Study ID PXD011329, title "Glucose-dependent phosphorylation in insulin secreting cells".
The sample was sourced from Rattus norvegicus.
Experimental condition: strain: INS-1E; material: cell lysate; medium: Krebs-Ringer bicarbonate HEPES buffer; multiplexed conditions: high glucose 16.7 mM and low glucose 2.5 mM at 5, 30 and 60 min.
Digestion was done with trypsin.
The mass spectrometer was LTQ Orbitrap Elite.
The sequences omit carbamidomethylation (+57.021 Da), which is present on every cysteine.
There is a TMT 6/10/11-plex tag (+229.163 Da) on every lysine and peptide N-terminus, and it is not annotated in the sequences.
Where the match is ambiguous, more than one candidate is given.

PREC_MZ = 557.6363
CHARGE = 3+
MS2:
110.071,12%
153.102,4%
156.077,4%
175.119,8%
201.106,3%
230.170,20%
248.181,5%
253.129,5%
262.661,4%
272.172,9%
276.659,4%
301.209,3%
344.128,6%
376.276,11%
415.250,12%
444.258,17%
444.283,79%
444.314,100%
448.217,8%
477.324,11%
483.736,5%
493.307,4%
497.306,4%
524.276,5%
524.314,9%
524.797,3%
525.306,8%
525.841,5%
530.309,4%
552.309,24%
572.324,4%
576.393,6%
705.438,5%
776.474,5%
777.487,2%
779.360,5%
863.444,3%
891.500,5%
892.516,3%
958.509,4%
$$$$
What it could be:
  ANHPMDAEVTK - 0.99
Elemental formula: C66[13C]8H121N17[15N]2O22S | Monoisotopic mass: 1669.8863 Da | Precursor mass error: +0.4 ppm | Share of listed intensity explained: 33% | Cleavages seen: 9 of 10 | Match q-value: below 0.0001 | Organism: Rattus norvegicus | Precursor neutral mass: 1669.887 Da | Stretches of unproven order: P4-M5
Fragment annotation:
552.309: b3
230.170: whole tag
110.071: imm H
415.250: b2
376.276: y1
477.324: y2
524.314: a3
448.217: b6^2+
344.128: internal-PMD
576.393: y3
776.474: y5
483.736: b7^2+
705.438: y4
891.500: y6
276.659: b3^2+
301.209: b1